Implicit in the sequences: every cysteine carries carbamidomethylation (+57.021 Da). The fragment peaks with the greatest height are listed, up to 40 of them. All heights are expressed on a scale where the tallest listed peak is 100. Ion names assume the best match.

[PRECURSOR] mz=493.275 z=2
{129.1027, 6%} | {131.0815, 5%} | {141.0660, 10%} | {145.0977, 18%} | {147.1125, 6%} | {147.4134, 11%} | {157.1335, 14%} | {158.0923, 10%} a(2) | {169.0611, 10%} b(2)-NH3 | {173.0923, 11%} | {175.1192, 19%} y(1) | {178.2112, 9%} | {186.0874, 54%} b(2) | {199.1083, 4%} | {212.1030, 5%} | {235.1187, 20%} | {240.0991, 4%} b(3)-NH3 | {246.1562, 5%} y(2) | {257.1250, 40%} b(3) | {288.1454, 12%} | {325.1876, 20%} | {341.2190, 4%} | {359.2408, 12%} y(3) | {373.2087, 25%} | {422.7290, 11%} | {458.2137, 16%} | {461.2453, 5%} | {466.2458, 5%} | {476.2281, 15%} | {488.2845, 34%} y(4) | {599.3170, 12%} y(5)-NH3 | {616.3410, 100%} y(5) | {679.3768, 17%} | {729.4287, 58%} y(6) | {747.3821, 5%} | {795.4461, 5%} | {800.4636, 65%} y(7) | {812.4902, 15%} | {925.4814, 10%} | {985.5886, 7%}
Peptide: ANALQEIAR
Conf.: confident, 99%
Mods: none
Calculated mass: 984.5352 Da
Matched intensity: 59%
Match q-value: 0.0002
Neutral mass: 984.535 Da

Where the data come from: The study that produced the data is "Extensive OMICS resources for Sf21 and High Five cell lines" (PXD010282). Species in the dataset: Spodoptera frugiperda and Trichoplusia ni. Sample conditions: strain: High Five; material: cells; extract: tryptic peptides, high pH reversed-phase prefractionated; method: MaxQuant Andromeda peak list, HCD FTMS. Digestion enzyme: trypsin. Note that fragments of known charge are reported as if singly charged.